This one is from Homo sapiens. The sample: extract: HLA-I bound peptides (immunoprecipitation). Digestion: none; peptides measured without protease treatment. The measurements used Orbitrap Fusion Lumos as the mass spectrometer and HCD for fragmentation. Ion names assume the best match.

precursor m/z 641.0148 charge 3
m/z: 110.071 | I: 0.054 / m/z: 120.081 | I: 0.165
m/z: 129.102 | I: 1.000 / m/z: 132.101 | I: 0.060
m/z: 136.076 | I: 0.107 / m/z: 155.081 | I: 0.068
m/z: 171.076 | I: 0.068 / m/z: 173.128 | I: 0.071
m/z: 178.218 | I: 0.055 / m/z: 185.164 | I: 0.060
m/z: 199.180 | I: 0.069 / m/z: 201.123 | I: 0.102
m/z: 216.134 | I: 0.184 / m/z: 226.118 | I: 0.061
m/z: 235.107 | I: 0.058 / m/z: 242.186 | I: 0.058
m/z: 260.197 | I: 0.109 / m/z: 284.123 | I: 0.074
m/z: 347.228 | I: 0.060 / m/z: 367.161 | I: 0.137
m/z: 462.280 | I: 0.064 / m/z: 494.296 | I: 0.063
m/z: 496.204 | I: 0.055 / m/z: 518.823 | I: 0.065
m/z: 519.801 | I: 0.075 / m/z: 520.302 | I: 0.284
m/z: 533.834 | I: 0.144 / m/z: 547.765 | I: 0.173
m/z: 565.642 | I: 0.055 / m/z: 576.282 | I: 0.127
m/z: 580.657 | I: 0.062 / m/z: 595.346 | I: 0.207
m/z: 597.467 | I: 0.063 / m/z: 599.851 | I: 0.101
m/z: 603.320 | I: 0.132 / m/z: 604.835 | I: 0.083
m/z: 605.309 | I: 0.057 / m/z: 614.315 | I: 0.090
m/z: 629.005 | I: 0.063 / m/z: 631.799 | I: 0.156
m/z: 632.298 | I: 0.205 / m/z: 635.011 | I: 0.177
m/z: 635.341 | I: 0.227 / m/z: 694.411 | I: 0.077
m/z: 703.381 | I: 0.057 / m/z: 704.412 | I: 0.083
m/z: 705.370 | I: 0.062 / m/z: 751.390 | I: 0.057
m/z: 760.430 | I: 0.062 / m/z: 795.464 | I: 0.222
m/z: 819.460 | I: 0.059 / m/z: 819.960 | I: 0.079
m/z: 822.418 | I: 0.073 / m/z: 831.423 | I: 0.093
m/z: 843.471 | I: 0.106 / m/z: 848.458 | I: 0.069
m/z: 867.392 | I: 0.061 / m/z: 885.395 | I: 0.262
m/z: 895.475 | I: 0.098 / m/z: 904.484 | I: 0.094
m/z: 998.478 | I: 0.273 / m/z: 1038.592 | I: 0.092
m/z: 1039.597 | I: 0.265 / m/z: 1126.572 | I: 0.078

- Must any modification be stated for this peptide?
  Yes, this peptide has cyclisation to pyroglutamate on the N-terminus.

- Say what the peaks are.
  120.08 is imm(F) | 132.10 is y1 | 155.08 is a2 | 173.13 is TV-CO internal | 201.12 is TV internal | 216.13 is SK internal | 235.11 is FS internal | 242.19 is y2-H2O | 260.20 is y2 | 284.12 is b3 | 347.23 is y3 | 367.16 is b4-H2O | 462.28 is y8++ | 494.30 is y4 | 496.20 is b5-H2O | 518.82 is y9++ | 595.35 is y5 | 605.31 is b11-H2O++ | 614.32 is b11++ | 635.01 is precursor-H2O+++ | 635.34 is precursor-NH3+++ | 694.41 is y6 | 704.41 is y12++ | 705.37 is b13-H2O++ | 795.46 is y7 | 819.46 is y14++ | 819.96 is y14++ isotope | 822.42 is b15-H2O++ | 831.42 is b15++ | 867.39 is b8-H2O | 885.40 is b8 | 895.48 is b16++ | 998.48 is b9 | 1126.57 is b10

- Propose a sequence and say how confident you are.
  (pyro)-QATTENKELKTVTFSKL
Reliability: very high

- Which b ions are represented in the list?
  b3, b8, b9, b10, b11, b15 and b16.